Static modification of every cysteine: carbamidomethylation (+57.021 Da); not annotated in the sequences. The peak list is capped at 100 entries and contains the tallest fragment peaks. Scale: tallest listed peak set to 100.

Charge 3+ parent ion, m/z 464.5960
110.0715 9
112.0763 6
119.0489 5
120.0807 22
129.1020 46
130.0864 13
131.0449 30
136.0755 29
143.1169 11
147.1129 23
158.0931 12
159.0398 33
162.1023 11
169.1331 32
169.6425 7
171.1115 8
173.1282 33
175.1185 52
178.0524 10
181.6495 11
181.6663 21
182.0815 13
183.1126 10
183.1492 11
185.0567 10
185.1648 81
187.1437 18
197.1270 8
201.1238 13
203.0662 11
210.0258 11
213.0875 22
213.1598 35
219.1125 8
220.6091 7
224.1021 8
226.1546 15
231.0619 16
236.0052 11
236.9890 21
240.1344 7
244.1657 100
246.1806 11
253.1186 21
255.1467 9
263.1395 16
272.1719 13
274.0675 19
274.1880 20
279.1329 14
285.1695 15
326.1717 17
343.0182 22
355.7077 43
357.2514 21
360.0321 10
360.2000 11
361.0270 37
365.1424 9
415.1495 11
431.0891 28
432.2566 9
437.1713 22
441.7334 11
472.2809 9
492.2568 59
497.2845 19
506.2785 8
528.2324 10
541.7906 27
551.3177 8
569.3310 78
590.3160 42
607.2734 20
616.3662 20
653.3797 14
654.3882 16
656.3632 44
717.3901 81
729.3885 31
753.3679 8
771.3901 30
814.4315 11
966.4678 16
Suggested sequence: VLPVTGDGRPPGAR (0.99)
Calculated mass: 1390.7681 Da
Mass error: -1.4 ppm
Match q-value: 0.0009
Protein's organism: Mycobacterium tuberculosis
Neutral mass: 1390.766 Da
Order not shown by the fragments: V1-L2, G6-D7, P10-A13
Identified fragments: y1-NH3 = 158.09 | y1 = 175.12 | a2 = 185.16 | b2 = 213.16 | y3-H2O = 285.17 | y7 2+ = 355.71 | y9 2+ = 441.73 | y10 2+ = 492.26 | y5 = 497.28 | y11 2+ = 541.79 | y12 2+ = 590.32 | y6 = 653.38 | y10-NH3 = 966.47

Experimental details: The sample originates from Mycobacterium tuberculosis H37Rv. Protease: trypsin. Instrument used: Orbitrap Eclipse.